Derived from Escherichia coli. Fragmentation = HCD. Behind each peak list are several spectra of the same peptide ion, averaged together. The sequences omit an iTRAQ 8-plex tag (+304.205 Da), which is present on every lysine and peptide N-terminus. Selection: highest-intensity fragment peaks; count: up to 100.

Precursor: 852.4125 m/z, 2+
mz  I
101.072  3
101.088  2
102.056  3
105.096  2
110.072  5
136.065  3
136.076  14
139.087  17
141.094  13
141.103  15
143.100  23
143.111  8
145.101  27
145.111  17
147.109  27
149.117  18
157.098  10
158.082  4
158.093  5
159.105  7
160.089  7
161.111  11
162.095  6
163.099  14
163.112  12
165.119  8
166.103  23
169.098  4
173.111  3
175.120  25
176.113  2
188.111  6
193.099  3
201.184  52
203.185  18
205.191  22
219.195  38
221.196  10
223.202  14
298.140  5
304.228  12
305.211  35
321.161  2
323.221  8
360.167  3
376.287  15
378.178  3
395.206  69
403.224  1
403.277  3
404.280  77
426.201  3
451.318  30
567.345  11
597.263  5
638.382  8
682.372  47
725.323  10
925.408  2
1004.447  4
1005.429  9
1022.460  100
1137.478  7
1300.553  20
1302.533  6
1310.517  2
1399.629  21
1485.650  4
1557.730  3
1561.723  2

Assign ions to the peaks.
1022.460 → y9
404.280 → b1
395.206 → y3
682.372 → b3
305.211 → whole tag
175.120 → y1
1300.553 → y11
376.287 → a1
141.103 → internal-PA-CO
136.076 → immonium Y
567.345 → b2
725.323 → y6
1005.429 → y9-NH3
1137.478 → y10
158.093 → y1-NH3
298.140 → internal-PAE
597.263 → y5
1004.447 → y9-H2O
169.098 → internal-PA
101.072 → immonium Q
426.201 → internal-PAEQ
378.178 → y3-NH3
102.056 → immonium E
321.161 → y2-NH3
925.408 → y8

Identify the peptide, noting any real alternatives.
VYDPAEQSDGYR (99%)

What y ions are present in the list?
y1, y3, y5, y6, y8, y9, y10 and y11.

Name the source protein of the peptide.
Uncharacterized protein YeaO (yeaO, P76243), residues 8 to 19.